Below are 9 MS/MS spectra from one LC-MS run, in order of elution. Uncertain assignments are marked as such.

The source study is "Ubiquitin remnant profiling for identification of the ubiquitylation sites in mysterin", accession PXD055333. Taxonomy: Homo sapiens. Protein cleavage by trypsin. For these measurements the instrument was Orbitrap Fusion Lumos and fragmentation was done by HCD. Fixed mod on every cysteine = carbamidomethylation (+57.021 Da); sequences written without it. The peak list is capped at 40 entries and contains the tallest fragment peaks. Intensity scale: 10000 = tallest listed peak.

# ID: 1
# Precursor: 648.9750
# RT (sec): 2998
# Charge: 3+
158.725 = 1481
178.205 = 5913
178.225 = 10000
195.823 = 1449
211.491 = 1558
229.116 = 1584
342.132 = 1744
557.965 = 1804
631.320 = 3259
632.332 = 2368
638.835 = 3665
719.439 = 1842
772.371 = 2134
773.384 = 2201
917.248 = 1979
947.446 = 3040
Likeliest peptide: LTWHAYPEDAENK(+114.04)EK
How sure: about even, 55%
Lower-ranked matches: another sequence or form (about even, 45%)
Assigned peaks:
mz,ion
632.332,y4
772.371,b6
947.446,y7

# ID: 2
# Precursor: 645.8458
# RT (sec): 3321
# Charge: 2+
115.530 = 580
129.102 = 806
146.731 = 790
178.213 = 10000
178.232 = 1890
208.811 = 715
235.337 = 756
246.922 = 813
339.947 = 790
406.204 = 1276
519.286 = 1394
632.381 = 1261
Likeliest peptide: GMDK(+114.04)ILLSSGR
How sure: highly likely, 90%
Modifications: a diglycine remnant of ubiquitin on K4 | Protein's organism: Homo sapiens
Assigned peaks:
mz,ion
406.204,y4
519.286,y5
632.381,y6

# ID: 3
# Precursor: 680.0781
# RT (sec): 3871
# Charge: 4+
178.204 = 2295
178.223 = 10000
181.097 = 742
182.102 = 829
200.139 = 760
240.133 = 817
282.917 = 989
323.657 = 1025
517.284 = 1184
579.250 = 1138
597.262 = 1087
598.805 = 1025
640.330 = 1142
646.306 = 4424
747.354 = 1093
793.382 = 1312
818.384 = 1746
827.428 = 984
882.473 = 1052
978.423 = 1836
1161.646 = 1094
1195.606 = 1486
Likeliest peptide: ETHASAPVK(+114.04)MLPTYVCATPDGTEK
How sure: highly likely, 90%
Modifications: a diglycine remnant of ubiquitin on K9 | Protein's organism: Homo sapiens
Assigned peaks:
mz,ion
323.657,y6(2+)
579.250,b6-H2O
597.262,b6
640.330,b11(2+)
646.306,y6
747.354,y7
793.382,b8
818.384,y8
978.423,y9

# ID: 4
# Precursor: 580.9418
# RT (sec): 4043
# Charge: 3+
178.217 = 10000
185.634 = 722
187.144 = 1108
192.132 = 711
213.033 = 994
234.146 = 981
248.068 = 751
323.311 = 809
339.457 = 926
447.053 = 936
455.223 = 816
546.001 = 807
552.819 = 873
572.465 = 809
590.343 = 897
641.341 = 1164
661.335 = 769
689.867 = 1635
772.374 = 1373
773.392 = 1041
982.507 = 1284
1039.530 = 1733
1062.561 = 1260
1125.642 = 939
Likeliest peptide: SCDPK(+114.04)GPLMMYISK
How sure: almost certain, 99%
Modifications: a diglycine remnant of ubiquitin on K5 | Protein's organism: Homo sapiens
Assigned peaks:
mz,ion
234.146,y2
248.068,b2
455.223,internal DPK(+114.04)
641.341,y5
689.867,y11(2+)
772.374,y6
982.507,y8
1039.530,y9

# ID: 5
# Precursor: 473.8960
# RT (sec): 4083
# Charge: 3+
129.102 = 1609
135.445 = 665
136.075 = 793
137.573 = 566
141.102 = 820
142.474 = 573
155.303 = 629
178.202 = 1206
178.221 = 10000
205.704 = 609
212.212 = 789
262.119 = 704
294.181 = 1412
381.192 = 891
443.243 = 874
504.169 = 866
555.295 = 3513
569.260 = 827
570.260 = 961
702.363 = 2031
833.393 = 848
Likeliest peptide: NTK(+114.04)EMFGGFFK
How sure: highly likely, 90%
Modifications: a diglycine remnant of ubiquitin on K3 | Protein's organism: Homo sapiens
Assigned peaks:
mz,ion
129.102,y1-H2O
262.119,internal FGG
294.181,y2
555.295,y5
569.260,b4-H2O
570.260,b4-NH3
702.363,y6
833.393,y7

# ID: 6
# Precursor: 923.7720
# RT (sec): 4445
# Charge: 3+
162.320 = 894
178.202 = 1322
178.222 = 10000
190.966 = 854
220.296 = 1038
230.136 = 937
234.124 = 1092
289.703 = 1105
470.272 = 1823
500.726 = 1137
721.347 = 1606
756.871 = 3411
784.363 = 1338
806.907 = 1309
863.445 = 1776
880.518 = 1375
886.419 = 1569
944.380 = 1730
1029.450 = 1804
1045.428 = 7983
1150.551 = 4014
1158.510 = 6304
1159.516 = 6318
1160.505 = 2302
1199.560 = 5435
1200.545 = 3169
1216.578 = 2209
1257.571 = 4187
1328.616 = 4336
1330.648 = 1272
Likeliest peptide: TPVDRDTEDGLK(+114.04)AVITCYDTETR
How sure: highly likely, 90%
Modifications: a diglycine remnant of ubiquitin on K12 | Protein's organism: Homo sapiens
Assigned peaks:
mz,ion
721.347,b12(2+)
756.871,b13(2+)
944.380,y7
1029.450,b9
1045.428,y8
1158.510,y9
1159.516,y9+i
1199.560,b11
1257.571,y10
1328.616,y11

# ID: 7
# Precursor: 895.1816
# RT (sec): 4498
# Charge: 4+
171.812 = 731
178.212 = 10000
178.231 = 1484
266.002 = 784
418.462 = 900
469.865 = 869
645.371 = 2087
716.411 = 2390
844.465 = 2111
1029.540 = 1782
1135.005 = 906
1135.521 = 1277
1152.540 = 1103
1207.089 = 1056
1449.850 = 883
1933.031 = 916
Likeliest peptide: KIYCVACQELDSDVDK(+114.04)DNPALNAQAALSQAR
How sure: about even, 50%
Lower-ranked matches: K(+114.04)IYCVACQELDSDVDKDNPALNAQAALSQAR (less likely, 10%); another sequence or form (about even, 40%)
Assigned peaks (top candidate):
mz,ion
645.371,y6
716.411,y7
844.465,y8
1029.540,y10
1152.540,b9

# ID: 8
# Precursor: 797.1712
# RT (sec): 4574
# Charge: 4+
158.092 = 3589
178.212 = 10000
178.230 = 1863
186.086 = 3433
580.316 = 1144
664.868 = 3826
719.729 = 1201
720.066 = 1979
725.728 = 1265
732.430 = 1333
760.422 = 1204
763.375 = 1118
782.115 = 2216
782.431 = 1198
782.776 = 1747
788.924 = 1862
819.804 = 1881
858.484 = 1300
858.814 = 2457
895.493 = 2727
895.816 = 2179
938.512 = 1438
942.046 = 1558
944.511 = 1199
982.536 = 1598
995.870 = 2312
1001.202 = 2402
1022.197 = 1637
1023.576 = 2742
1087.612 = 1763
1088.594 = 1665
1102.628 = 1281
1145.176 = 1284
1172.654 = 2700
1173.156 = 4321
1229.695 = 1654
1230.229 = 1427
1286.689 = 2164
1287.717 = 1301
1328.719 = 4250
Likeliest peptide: NAGNEQDLGIQYK(+114.04)ALKPEVDKLNIMAAK
How sure: more likely than not, 65%
Lower-ranked matches: NAGNEQDLGIQYKALK(+114.04)PEVDKLNIMAAK (less likely, 25%)
Protein's organism: Homo sapiens
Assigned peaks (top candidate):
mz,ion
158.092,a2
186.086,b2
664.868,y12(2+)
782.115,y20(3+)
819.804,y21(3+)
942.046,y16(2+)
1023.576,y17(2+)
1087.612,y18(2+)
1102.628,y10
1172.654,y20(2+)
1173.156,y20(2+)+i
1286.689,y22(2+)
1328.719,y12

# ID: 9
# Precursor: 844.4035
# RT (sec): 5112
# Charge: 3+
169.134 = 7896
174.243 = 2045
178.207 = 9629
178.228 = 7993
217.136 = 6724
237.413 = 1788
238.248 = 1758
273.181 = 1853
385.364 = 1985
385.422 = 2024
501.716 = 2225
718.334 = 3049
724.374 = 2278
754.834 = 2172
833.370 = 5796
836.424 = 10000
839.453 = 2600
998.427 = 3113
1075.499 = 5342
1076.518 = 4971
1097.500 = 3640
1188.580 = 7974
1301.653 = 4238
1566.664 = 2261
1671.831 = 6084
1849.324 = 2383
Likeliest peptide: LMEEDELPSWIIK(+114.04)DDAEVER
How sure: highly likely, 90%
Modifications: a diglycine remnant of ubiquitin on K13
Assigned peaks:
mz,ion
217.136,a2
718.334,y6
833.370,y7
836.424,y13(2+)
1075.499,y8
1188.580,y9
1301.653,y10
1671.831,y13